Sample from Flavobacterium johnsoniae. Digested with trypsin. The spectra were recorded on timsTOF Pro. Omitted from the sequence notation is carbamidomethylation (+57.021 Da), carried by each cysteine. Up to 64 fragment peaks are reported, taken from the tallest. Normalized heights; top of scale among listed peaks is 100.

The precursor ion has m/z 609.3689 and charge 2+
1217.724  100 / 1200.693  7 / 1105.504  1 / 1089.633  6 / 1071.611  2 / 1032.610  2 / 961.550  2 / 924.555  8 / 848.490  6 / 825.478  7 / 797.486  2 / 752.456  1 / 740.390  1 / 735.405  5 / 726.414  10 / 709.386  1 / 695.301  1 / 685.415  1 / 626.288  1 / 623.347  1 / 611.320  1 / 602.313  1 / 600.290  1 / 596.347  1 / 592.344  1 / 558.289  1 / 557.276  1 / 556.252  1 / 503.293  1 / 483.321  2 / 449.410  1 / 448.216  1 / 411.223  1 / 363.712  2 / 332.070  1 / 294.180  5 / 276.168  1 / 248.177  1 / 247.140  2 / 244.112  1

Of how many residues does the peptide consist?
The peptide has 11 residues.

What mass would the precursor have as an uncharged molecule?
1216.723 Da, where the mass equals 2 times (m/z − 1.00728).

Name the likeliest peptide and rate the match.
{"KGALLENVVFK": "secure"}

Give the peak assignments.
{"294.180": "y2", "363.712": "b7++", "709.386": "b7-NH3", "726.414": "b7", "735.405": "y6", "797.486": "a8", "825.478": "b8", "848.490": "y7", "924.555": "b9", "1032.610": "y9", "1071.611": "b10", "1089.633": "y10", "1217.724": "precursor"}

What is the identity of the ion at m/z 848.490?
The signal at m/z 848.490 corresponds to y7, namely the last 7 residues (LENVVFK), charge 1+.

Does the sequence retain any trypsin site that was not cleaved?
The sequence shows 1: after K1.

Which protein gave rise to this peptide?
Phosphoenolpyruvate carboxykinase (ATP) (pckA, A5FK68), residues 296 to 306.